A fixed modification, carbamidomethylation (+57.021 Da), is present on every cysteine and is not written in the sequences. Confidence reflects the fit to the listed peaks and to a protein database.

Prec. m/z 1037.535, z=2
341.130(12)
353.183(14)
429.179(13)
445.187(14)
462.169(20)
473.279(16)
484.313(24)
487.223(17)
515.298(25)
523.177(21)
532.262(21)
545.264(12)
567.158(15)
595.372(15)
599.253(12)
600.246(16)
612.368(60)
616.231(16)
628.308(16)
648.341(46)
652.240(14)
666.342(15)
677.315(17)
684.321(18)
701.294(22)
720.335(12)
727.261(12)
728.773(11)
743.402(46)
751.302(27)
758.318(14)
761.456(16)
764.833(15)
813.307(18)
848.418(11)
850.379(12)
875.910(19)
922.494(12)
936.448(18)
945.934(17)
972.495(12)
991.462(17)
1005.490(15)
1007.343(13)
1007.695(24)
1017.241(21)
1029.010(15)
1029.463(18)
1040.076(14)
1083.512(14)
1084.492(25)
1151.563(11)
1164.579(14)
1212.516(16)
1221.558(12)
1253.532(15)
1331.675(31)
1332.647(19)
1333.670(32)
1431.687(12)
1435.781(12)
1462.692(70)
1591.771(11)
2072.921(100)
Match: LLVTGQMPTEEQVSWLSR
Estimated confidence: possible
Other candidates: none in contention
Precursor neutral mass: 2073.055 Da
Matched peaks:
484.313  b5
612.368  b6
648.341  y5
666.342  y11(2+)
684.321  internal PTEEQV
743.402  b7
972.495  y17-17(2+)
1029.010  p-17(2+)
1331.675  y11
1462.692  y12

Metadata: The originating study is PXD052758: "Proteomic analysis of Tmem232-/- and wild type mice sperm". Source species: Mus musculus. Experimental condition: material: sperm from caudal epididymis; time: 8 weeks old; multiplexed genotypes: Tmem232 knockout and wild type. The digest was prepared with trypsin. MS/MS acquired on timsTOF Pro. Fragment peaks have been charge-reduced to 1+ wherever their charge could be determined.